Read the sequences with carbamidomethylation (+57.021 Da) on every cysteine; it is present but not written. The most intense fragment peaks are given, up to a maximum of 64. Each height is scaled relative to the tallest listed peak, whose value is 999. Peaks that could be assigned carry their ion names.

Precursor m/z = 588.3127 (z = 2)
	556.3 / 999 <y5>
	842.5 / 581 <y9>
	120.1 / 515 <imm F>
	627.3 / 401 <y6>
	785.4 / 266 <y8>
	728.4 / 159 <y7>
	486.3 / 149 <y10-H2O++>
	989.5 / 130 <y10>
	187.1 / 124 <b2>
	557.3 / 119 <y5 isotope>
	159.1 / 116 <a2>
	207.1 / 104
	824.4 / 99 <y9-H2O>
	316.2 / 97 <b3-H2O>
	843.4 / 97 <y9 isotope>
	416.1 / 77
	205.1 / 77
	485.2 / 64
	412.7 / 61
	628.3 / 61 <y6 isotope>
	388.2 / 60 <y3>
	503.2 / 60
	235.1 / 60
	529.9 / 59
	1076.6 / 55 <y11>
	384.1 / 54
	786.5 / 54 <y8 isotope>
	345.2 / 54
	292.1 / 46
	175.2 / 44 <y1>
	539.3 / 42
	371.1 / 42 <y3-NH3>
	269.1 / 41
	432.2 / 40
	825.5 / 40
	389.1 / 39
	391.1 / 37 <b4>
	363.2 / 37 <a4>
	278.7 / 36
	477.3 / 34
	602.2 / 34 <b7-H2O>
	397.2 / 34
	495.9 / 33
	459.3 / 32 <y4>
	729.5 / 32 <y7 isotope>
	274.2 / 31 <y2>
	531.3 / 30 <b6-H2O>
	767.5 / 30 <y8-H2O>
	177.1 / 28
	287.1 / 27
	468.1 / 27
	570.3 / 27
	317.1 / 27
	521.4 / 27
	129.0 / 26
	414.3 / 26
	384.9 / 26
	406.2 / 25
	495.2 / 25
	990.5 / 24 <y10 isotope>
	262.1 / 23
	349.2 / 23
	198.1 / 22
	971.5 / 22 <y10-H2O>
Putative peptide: VSFGGTAPANVR
Est. probability: 0.99
Runners-up: none
Mods: none
Molecular formula: C51H82N16O16
Error: +1.2 ppm
Intensity explained: 76%
Bonds covered: 11 of 11
From protein: Argininosuccinate lyase (argH, A0ABU5LUU3)
Location: 433-444
Measured neutral mass: 1174.611 Da
Order not fixed by the main ion series: none

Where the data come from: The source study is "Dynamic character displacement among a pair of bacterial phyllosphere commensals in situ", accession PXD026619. Species in the dataset: Rhizobium sp. Leaf68 and Sphingomonas sp. Leaf257. For digestion, trypsin was used. MS instrument: Orbitrap Fusion | fragmentation: HCD. Fragment tolerance: 0.5 m/z.